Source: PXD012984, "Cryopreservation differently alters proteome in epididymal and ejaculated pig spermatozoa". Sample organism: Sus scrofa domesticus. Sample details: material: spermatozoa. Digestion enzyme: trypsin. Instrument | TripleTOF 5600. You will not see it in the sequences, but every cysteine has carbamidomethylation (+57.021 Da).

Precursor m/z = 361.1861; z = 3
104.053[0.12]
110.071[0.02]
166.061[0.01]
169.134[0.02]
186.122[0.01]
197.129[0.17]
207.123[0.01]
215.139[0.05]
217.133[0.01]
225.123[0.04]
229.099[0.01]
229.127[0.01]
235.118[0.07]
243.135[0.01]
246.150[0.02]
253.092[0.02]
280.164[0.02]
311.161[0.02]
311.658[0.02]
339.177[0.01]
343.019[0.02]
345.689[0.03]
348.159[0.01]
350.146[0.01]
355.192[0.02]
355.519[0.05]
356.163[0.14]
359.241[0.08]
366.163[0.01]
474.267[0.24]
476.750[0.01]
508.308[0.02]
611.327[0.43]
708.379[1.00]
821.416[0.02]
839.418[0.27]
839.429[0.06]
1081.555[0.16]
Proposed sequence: ELMPHDLAR
Confidence: 0.99
Could also be: none
Calculated mass: 1080.5386 Da; Precursor mass error: -2.0 ppm; Neutral mass: 1080.536 Da; Order not fixed by the main ion series: L7-R9
Fragment annotation:
104.053[0.12] immonium M
110.071[0.02] immonium H
166.061[0.01] unknown
169.134[0.02] unknown
186.122[0.01] unknown
197.129[0.17] unknown
207.123[0.01] int PH-CO
215.139[0.05] a2
217.133[0.01] unknown
225.123[0.04] b2-H2O
229.099[0.01] int MP
229.127[0.01] y2-NH3
235.118[0.07] int PH
243.135[0.01] b2
246.150[0.02] unknown
253.092[0.02] int HD
280.164[0.02] unknown
311.161[0.02] unknown
311.658[0.02] unknown
339.177[0.01] unknown
343.019[0.02] unknown
345.689[0.03] y6-H2O++
348.159[0.01] unknown
350.146[0.01] int PHD
355.192[0.02] unknown
355.519[0.05] unknown
356.163[0.14] b3-H2O
359.241[0.08] y3
366.163[0.01] unknown
474.267[0.24] y4
476.750[0.01] y8++
508.308[0.02] unknown
611.327[0.43] y5
708.379[1.00] y6
821.416[0.02] y7-H2O
839.418[0.27] y7
839.429[0.06] unknown
1081.555[0.16] unknown